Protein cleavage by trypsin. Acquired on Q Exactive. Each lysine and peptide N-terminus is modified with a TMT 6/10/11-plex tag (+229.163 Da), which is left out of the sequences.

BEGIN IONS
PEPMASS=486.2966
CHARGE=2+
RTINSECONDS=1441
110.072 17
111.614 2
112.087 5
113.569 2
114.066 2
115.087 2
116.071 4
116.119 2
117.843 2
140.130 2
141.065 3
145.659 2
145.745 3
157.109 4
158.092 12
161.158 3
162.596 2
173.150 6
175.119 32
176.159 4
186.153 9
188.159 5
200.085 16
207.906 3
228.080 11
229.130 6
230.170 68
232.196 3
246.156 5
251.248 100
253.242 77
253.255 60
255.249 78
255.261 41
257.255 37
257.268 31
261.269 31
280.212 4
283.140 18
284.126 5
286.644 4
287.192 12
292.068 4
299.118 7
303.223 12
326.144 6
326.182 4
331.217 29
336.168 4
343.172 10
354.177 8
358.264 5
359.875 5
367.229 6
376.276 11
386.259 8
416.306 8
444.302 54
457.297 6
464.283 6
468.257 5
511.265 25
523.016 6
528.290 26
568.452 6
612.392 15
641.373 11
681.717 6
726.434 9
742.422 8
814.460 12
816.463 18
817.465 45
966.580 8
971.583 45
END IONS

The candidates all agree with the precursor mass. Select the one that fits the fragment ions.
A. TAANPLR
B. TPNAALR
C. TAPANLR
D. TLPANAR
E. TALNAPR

Selected: D, TLPANAR. Count the b and y ions that match: 3 for A, 3 for B, 3 for C, 8 for D and 4 for E.

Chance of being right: 98%
Fragment ions: 175.12: y1, 246.16: y2, 528.29: y5, 641.37: y6, 331.22: b1, 444.30: b2, 612.39: b4, 726.43: b5, 157.11: y1-18, 158.09: y1-17, 229.13: y2-17, 343.17: y3-17, 511.27: y5-17, 303.22: a1, 416.31: a2, 971.58: precursor, 283.14: internal-PAN, 354.18: internal-PANA, 112.09: immonium R-17, 230.17: whole tag